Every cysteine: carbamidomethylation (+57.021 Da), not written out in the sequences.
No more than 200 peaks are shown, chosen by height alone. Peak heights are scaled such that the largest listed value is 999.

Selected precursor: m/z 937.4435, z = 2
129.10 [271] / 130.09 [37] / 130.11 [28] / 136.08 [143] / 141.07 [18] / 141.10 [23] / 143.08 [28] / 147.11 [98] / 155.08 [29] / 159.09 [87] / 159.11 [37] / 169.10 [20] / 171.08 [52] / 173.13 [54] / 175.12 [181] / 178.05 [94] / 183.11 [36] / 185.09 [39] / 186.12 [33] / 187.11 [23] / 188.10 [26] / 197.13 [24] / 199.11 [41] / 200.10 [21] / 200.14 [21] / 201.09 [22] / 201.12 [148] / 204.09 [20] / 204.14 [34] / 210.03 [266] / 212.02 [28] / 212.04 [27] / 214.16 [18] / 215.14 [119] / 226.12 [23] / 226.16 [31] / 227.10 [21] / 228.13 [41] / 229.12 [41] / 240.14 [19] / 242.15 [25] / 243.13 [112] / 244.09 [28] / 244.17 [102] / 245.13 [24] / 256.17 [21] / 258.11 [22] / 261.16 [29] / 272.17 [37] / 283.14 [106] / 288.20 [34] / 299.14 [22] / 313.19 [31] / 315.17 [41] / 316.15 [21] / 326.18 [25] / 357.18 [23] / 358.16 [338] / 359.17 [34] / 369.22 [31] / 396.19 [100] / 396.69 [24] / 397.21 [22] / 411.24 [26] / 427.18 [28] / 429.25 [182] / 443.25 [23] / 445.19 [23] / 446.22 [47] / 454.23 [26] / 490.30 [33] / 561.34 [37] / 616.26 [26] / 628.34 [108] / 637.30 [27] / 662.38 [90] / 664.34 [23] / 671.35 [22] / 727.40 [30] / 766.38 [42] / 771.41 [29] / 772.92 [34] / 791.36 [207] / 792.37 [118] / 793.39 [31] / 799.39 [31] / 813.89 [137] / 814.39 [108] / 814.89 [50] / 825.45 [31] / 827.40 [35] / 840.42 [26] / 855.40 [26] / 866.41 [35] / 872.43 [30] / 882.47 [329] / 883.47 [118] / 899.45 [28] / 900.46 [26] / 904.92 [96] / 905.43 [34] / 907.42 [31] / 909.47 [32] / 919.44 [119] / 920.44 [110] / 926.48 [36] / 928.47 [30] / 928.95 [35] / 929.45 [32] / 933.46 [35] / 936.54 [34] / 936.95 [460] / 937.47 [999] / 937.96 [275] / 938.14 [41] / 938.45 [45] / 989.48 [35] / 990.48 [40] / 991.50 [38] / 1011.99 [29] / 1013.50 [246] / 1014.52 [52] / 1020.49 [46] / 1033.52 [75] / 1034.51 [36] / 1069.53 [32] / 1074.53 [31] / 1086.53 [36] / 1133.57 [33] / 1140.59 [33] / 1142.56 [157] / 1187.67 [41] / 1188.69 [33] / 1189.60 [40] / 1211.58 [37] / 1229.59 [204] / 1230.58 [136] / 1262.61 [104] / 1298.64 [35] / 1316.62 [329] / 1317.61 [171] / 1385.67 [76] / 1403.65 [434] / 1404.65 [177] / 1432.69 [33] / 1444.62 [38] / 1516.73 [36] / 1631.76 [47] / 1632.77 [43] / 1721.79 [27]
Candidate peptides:
* LEN(deam)LSSSEMGYTATLTR [0.99]
Molecular formula: C78H128N20O31S | Calculated mass: 1872.8775 Da | Precursor mass error: -2.7 ppm | Matched intensity: 33% | Protein match: Lysosomal alpha-glucosidase (GAA, P10253) | Residues the ladder does not order: L1-E2, T14-T16
Explained peaks: 175.12 = y1+, 490.30 = y4+, 561.34 = y5+, 662.38 = y6+, 825.45 = y7+, 882.47 = y8+, 1013.50 = y9+, 1142.56 = y10+, 1229.59 = y11+, 1316.62 = y12+, 1403.65 = y13+, 1516.73 = y14+, 1631.76 = y15+, 243.13 = b2+, 358.16 = b3+, 1211.58 = y11-H2O+, 215.14 = a2+, 928.95 = prec-NH3++, 316.15 = int(N(deam)LS), 445.19 = int(EN(deam)LS), 136.08 = Imm-Y, 359.17 = b3+ iso1, 883.47 = y8+ iso1, 929.45 = prec-NH3++ iso1, 1230.58 = y11+ iso1, 1317.61 = y12+ iso1, 1404.65 = y13+ iso1, 1632.77 = y15+ iso1

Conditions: The biological source of the sample is Homo sapiens. Sample details: material: lung tissue; clinical group: lung adenocarcinoma tumor; method: nanoLC-MS/MS, Q Exactive Plus, data-dependent, label-free. The protein sample was treated with trypsin for digestion. Which fragmentation method? HCD.